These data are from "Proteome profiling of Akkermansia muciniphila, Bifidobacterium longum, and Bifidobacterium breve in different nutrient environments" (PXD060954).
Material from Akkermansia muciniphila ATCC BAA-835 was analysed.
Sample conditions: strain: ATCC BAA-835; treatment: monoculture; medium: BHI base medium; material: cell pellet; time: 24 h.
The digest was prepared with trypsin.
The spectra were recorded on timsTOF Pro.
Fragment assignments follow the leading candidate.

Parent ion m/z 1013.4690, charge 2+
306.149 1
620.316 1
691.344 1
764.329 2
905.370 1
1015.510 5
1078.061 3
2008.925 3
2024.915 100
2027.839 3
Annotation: none made
ID: no confident match
Observed mass: 2024.923 Da